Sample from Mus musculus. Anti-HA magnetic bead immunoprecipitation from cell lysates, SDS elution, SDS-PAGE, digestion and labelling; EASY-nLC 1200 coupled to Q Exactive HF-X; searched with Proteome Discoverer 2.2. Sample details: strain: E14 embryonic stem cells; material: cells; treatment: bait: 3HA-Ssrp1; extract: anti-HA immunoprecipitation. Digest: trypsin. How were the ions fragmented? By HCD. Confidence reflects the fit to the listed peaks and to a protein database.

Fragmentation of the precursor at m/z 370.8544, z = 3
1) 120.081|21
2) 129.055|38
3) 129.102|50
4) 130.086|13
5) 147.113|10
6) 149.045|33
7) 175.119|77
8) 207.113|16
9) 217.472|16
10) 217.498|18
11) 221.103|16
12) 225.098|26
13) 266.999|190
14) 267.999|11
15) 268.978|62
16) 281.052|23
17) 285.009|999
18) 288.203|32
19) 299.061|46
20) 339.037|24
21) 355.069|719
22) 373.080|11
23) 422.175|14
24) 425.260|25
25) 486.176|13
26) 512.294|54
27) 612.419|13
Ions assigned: 175.119 [y1+ +R]; 288.203 [y2+ +L]; 425.260 [y3+ +H]; 512.294 [y4+ +S]; 486.176 [b4+]; 221.103 [b2-CH4SO+]; 422.175 [b4-CH4SO+]
Leading candidate: HM[Oxidation]NSLSHLR
ID confidence: 90%
Elemental formula: C45H75N17O14S
Calculated monoisotopic mass: 1109.5400 Da
Mass error: +1.2 ppm
Matched intensity: 9%
Cleavages seen: 5 of 8
From protein: Inner nuclear membrane protein Man1 (Lemd3, Q9WU40)
Position in protein: 901-909